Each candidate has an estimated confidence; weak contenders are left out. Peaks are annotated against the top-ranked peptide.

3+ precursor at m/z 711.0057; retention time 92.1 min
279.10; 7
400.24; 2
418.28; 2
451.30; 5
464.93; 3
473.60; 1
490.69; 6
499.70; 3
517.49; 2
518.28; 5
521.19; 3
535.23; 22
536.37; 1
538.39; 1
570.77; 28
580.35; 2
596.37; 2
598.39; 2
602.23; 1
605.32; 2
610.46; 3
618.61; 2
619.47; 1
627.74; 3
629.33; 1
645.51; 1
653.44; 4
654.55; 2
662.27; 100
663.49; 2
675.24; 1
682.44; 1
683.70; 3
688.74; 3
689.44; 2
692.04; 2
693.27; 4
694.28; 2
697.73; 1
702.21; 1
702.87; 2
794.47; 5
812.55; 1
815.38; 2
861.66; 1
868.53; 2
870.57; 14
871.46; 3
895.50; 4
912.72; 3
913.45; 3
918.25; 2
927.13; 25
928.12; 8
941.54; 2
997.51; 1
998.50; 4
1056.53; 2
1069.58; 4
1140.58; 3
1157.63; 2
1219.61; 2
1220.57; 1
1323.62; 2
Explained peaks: y2 +PY at 279.10 | b6 at 1056.53 | b7²⁺ +Y at 610.46 | b11²⁺ at 870.57 | b12²⁺ +I at 927.13
Candidate peptides: {"(+304.21)-TYDMIQYYQNDIPY": 0.90}
Modifications: a TMTpro tag on the N-terminus | Theoretical neutral mass: 2129.9940 Da | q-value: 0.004 | Residues the ladder does not order: T1-Q6, Y8-D11, P13-Y14

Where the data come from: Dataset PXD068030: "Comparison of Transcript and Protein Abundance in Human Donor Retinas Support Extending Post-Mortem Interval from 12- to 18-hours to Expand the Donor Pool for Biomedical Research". Biological source: Homo sapiens. Sample details: material: retina (macular punch inferior to fovea); mixed in multiplex: post-mortem interval 12 h and 18 h, 7 donors; fraction: high pH fraction 22% acetonitrile. The protein sample was treated with trypsin for digestion. Fragmentation by CID; spectra measured on Orbitrap Eclipse. Fragments were measured at unit resolution, so match them within 0.5 m/z.